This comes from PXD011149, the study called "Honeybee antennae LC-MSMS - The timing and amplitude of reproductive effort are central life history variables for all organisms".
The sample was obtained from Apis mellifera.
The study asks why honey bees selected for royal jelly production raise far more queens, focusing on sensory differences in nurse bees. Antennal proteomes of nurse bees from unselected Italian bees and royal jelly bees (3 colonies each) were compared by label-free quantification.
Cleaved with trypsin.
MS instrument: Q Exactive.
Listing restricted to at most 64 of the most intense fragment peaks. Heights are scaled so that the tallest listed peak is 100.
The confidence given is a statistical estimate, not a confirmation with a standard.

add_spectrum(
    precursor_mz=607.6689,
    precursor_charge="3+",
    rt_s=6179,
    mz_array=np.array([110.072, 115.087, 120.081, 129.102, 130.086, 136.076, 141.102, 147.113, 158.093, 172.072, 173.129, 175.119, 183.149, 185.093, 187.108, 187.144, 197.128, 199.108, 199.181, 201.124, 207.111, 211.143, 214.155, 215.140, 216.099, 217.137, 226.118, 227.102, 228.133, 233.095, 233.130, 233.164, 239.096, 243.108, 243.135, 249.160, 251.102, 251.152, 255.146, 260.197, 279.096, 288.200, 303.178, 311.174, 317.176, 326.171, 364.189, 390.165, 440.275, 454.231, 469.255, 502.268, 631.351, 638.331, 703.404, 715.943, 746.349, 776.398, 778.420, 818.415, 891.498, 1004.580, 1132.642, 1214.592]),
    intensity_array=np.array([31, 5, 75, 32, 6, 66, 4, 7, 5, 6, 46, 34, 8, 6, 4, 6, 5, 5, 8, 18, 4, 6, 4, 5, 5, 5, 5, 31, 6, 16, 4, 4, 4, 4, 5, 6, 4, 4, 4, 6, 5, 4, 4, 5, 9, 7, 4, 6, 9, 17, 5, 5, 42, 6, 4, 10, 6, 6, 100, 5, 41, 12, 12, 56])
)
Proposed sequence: SIYPEVQLLFSQIQR
Assignment confidence: 0.99
Next best: none
Molecular formula: C84H133N21O24 | Error: +0.9 ppm | Intensity explained: 60% | Backbone bonds with an ion: 9 of 14 | Protein's organism: Apis mellifera
Peak annotations: 120.08 (imm. F), 136.08 (imm. Y), 158.09 (y1-NH3), 173.13 (a2), 175.12 (y1), 199.11 (internal PE-CO), 201.12 (b2), 216.10 (internal SQ), 227.10 (internal PE), 228.13 (internal VQ), 303.18 (y2), 326.17 (internal PEV), 364.19 (b3), 390.17 (internal YPE), 454.23 (internal PEVQ), 631.35 (y5), 778.42 (y6), 891.50 (y7), 1004.58 (y8), 1132.64 (y9)